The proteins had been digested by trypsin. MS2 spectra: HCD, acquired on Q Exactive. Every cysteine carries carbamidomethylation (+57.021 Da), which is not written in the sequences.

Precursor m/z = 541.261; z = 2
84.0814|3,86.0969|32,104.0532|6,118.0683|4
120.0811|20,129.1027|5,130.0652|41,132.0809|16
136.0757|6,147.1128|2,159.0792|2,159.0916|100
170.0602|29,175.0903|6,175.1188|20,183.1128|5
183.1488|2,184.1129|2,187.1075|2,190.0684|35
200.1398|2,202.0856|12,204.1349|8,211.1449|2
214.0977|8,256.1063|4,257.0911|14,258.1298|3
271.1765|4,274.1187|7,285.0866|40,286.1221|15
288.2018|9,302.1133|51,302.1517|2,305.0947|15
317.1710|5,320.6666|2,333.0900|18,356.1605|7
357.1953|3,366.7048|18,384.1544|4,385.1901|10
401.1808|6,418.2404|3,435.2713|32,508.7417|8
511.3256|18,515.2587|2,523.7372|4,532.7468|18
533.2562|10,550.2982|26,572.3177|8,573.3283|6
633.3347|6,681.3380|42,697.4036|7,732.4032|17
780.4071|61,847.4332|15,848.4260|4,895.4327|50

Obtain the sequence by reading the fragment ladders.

Taking the precursor at m/z 541.261 with its charge of 2+, we get a neutral mass of 1080.507 Da.

y series, read from the C-terminus, starting from water plus a proton (19.018):
y1 175.1188: +156.1010 = R
y2 288.2018: +113.0830 = L/I
y3 435.2713: +147.0695 = F
y4 550.2982: +115.0269 = D
y5 681.3380: +131.0398 = M
y6 780.4071: +99.0691 = V
y7 895.4327: +115.0256 = D
Remainder from the last y ion to MH+: 186.08 = W

Here is the b series, read from the N-terminus and starting from a proton (1.007):
b2 302.1133: +301.1060 = a gap (could be D + W, in either order)
b3 401.1808: +99.0675 = V

For the matched peptide, WDVMDFLR, the calculated mass is 1080.506 Da. The mass differences alone cannot distinguish L from I.

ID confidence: 0.99
Peak labels:
Imm-L/I 86.0969
Imm-M 104.0532
Imm-F 120.0811
Imm-W 159.0916
y(1) 175.1188
y(2)-NH3 271.1765
a(2) 274.1187
y(2) 288.2018
b(2) 302.1133
b(3) 401.1808
y(3)-NH3 418.2404
y(3) 435.2713
p-NH3++ 532.7468
y(4) 550.2982
y(5) 681.3380
y(6) 780.4071
y(7) 895.4327